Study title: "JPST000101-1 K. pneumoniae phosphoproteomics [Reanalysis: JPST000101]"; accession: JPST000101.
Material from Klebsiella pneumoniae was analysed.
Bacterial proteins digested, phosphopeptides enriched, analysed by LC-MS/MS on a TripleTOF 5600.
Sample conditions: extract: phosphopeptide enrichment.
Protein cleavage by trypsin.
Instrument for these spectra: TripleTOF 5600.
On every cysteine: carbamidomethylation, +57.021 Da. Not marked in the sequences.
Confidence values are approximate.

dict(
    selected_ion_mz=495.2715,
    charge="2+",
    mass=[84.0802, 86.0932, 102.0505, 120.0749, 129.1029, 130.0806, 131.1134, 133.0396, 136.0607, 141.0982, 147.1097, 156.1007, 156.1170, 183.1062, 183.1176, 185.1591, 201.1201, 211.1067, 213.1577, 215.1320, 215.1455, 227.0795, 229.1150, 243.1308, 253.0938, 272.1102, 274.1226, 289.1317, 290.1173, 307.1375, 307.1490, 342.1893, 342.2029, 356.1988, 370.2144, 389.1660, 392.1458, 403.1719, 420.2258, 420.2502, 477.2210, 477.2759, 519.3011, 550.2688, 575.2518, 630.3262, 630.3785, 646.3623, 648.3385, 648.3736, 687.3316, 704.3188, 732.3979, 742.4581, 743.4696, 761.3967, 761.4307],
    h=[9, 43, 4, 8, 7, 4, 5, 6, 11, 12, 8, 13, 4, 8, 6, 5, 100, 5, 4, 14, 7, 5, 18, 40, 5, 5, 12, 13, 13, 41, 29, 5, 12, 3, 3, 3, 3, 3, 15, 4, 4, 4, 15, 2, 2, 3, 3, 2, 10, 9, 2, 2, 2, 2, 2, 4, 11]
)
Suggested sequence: DILEVICK, probability 0.99
Error: +2.1 ppm
Bond coverage: 5 of 7
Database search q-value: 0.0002
Protein: Cell division topological specificity factor (minE, A6TAX5)
Protein positions: 45-52
Taxon: Klebsiella pneumoniae
Fragment assignments:
| m/z | ion |
|---|---|
| 84.0802 | imm(K-NH3) |
| 129.1029 | y1-H2O+ |
| 201.1201 | a2+ |
| 211.1067 | b2-H2O+ |
| 229.1150 | b2+ |
| 289.1317 | y2-H2O+ |
| 290.1173 | y2-NH3+ |
| 307.1490 | y2+ |
| 342.2029 | b3+ |
| 420.2258 | y3+ |
| 519.3011 | y4+ |
| 630.3262 | y5-H2O+ |
| 648.3385 | y5+ |
| 761.4307 | y6+ |